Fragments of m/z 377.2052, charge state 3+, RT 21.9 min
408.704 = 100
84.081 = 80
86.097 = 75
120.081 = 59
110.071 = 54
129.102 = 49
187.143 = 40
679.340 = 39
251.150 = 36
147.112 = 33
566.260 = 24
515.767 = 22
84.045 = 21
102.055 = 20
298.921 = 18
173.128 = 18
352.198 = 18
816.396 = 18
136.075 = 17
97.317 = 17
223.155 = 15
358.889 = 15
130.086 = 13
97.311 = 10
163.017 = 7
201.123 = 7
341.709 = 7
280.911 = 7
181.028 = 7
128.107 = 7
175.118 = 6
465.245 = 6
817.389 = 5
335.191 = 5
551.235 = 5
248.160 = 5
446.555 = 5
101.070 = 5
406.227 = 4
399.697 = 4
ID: VTLHIC[+57.0215]ASTK - secure, 99%
Formula: C48H84N14O15S
Monoisotopic mass: 1128.5961 Da
Error: -2.1 ppm
Matched intensity: 69%
Cleavages seen: 9 of 9
Protein: Protein odr-4 homolog (ODR4, Q5SWX8)
Taxon: Homo sapiens
Observed mass: 1128.594 Da
Fragment matches: imm. K-NH3 84.081 | imm. L/I 86.097 | imm. H 110.071 | y1-H2O+ 129.102 | y1-NH3+ 130.086 | y1+ 147.112 | a2+ 173.128 | b2+ 201.123 | LH-CO internal 223.155 | y2+ 248.160 | LH internal 251.150 | y3+ 335.191 | TLH internal 352.198 | y7-H2O++ 399.697 | y4+ 406.227 | y7++ 408.704 | y8++ 465.245 | y9++ 515.767 | y5+ 566.260 | y6+ 679.340 | y7+ 816.396

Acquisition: The sample comes from Homo sapiens. Sample conditions: material: colon mucosal biopsy (sigmoid colon); clinical group: healthy; treatment: snap frozen; time: 0 min before stabilization; method: label-free nanoLC-MS/MS, Q Exactive Plus, positive HCD. Digestion protease: trypsin. Ions fragmented via HCD.